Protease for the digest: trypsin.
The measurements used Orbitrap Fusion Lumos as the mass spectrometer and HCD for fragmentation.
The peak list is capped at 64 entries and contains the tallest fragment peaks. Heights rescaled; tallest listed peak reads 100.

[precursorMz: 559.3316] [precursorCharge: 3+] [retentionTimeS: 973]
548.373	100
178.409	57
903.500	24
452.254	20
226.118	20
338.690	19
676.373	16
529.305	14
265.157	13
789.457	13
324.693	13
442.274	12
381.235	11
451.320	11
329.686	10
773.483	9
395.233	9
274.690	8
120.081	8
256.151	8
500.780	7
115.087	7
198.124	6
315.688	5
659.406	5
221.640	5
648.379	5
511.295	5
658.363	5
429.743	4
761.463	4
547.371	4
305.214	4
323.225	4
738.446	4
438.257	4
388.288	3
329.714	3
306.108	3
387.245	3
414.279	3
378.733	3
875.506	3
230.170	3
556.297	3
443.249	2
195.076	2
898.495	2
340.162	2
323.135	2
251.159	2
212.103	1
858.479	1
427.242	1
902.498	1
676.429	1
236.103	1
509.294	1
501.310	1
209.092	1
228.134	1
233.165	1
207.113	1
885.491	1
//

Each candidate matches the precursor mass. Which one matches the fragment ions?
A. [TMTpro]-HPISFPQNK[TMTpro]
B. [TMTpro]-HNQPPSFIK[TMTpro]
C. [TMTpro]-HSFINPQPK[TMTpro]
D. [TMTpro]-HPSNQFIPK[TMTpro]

Best fit: C
Compare the matched b and y ions: 3 for A, 3 for B, 17 for C and 5 for D.

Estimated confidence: 0.99
Peak assignments:
120.081 → imm. F
198.124 → int(PQ-CO)
212.103 → int(NP)
221.640 → b1 2+
226.118 → int(PQ)
228.134 → int(IN)
256.151 → b2-H2O 2+
265.157 → b2 2+
274.690 → y2 2+
305.214 → tag ion
329.686 → b3-H2O 2+
338.690 → b3 2+
340.162 → int(NPQ)
378.733 → y4-NH3 2+
387.245 → y4 2+
395.233 → b4 2+
414.279 → a1
442.274 → b1
443.249 → b5-H2O 2+
451.320 → y1
452.254 → b5 2+
500.780 → b6 2+
501.310 → a2
511.295 → b2-H2O
529.305 → b2
548.373 → y2
556.297 → b7-NH3 2+
648.379 → a3
658.363 → b3-H2O
659.406 → y3-NH3
676.373 → b3
676.429 → y3
761.463 → a4
773.483 → y4
789.457 → b4
875.506 → a5
885.491 → b5-H2O
903.500 → b5